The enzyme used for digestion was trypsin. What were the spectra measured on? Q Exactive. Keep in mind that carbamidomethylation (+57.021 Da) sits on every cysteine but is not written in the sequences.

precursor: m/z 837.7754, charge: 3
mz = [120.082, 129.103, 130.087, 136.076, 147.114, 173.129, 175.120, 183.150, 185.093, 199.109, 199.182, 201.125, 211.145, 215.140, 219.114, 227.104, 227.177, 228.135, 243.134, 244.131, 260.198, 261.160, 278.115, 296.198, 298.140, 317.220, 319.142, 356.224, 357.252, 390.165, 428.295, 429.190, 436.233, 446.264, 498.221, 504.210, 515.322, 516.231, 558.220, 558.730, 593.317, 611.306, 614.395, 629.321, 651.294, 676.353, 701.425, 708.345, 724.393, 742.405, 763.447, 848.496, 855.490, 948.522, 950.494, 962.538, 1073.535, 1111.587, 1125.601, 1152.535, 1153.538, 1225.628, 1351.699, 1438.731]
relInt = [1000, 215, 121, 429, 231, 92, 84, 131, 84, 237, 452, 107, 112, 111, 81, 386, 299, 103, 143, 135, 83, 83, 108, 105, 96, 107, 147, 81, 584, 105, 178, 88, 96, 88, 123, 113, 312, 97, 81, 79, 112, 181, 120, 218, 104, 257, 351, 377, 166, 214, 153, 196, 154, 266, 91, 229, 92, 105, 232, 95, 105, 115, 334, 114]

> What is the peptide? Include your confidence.
#1 ILEADSILFASPEYNFSVSAPLK (confidence 99%)

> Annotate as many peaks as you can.
147.11 -> y1+ +K, 260.20 -> y2+ +L, 357.25 -> y3+ +P, 428.30 -> y4+ +A, 515.32 -> y5+ +S, 614.40 -> y6+ +V, 701.43 -> y7+ +S, 848.50 -> y8+ +F, 962.54 -> y9+ +N, 1125.60 -> y10+ +Y, 1351.70 -> y12+ +PE, 676.35 -> y12++, 1438.73 -> y13+ +S, 227.18 -> b2+ +IL, 356.22 -> b3+ +E, 629.32 -> b6+ +ADS, 742.41 -> b7+ +I, 855.49 -> b8+ +L, 129.10 -> y1-H2O+, 130.09 -> y1-NH3+, 611.31 -> b6-H2O+, 724.39 -> b7-H2O+, 199.18 -> a2+, 173.13 -> internal SI-CO, 183.15 -> internal PL-CO, 185.09 -> internal SP, 199.11 -> internal PE-CO, 201.13 -> internal SI, 211.15 -> internal PL, 215.14 -> internal LE-CO, 219.11 -> internal FA, 227.10 -> internal PE, 243.13 -> internal LE, 261.16 -> internal LF, 278.12 -> internal YN, 504.21 -> internal PEYN, 120.08 -> F immonium, 136.08 -> Y immonium